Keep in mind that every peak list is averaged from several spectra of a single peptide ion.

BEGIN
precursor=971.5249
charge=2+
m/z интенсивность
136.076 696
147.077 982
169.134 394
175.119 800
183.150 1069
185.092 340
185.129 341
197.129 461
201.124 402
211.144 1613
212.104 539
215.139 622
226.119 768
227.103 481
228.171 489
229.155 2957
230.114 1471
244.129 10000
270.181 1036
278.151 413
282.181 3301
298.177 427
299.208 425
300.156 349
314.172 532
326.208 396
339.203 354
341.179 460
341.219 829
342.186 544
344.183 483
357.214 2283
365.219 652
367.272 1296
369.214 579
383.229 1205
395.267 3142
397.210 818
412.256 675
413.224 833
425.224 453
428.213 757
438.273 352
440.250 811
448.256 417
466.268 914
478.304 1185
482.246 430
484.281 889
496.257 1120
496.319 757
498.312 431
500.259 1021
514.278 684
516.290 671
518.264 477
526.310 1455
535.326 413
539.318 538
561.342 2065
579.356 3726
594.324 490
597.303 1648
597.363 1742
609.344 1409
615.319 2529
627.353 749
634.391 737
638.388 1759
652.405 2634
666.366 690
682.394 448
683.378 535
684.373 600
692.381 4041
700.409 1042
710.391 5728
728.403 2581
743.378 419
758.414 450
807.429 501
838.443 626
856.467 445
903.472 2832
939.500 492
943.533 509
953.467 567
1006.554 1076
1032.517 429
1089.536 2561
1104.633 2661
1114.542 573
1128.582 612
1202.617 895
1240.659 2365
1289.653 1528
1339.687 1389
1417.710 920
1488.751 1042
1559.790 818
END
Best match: IGVIAAQSIGEPGTQLTMR (probable)
Modified residues: none; Calculated monoisotopic mass: 1941.0353 Da; Share of listed intensity explained: 11%; From protein: DNA-directed RNA polymerase subunit beta' (rpoC, P0A8T7); Taxon: Escherichia coli
Fragment assignments:
m/z 175.119: y1
m/z 270.181: b3
m/z 903.472: y8
m/z 1032.517: y9
m/z 1089.536: y10
m/z 1202.617: y11
m/z 1289.653: y12
m/z 1417.710: y13
m/z 1488.751: y14
m/z 1559.790: y15

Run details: The sample material stems from Escherichia coli. For these spectra the fragmentation method was HCD.